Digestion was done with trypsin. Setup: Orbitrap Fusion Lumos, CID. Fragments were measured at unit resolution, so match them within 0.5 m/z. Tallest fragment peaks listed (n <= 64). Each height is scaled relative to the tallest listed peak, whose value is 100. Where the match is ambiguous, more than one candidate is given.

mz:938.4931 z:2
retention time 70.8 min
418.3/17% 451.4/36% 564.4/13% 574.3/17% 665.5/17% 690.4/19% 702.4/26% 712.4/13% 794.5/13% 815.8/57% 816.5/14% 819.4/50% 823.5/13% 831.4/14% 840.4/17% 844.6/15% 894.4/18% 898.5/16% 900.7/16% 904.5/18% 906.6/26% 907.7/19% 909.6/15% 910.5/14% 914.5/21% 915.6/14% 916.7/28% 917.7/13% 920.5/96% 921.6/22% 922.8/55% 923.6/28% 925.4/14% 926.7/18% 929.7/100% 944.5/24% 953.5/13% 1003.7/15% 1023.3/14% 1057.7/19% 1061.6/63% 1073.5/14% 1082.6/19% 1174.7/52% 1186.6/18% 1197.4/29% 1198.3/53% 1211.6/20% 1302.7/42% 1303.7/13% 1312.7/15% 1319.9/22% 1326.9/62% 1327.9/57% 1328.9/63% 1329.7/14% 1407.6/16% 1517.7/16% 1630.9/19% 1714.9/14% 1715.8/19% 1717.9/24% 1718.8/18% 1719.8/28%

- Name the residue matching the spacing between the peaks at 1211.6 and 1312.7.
  The gap comes to 101.1. The residue that fits is threonine (T), residue mass 101.0.

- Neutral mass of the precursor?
  It comes to 1874.972 Da, via (m/z − 1.00728) × 2.

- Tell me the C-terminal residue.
  Lysine, i.e. K.

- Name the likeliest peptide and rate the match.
  [TMTpro]-C[Methylthio]EEQLEETIK[TMTpro]
Confidence: 99%

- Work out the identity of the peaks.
  929.7: p-H2O++; 451.4: y_1+; 906.6: y_5-NH3+; 1211.6: b_7+; 1082.6: b_6+; 907.7: y_5-NH3+ iso1; 665.5: y_3+; 840.4: b_4+; 1407.6: b_9-H2O+; 1312.7: b_8+; 823.5: b_4-NH3+; 564.4: y_2+; 794.5: y_4+; 953.5: b_5+; 712.4: b_3+

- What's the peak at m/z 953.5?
  The signal at m/z 953.5 corresponds to b_5+, namely the first 5 residues (CEEQL), charge 1+.

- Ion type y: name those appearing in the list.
  y1, y2, y3 and y4.

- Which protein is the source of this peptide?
  Core histone macro-H2A.2 (MACROH2A2, Q9P0M6), residues 286 to 295.

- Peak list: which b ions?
  b3, b4, b5, b6, b7 and b8.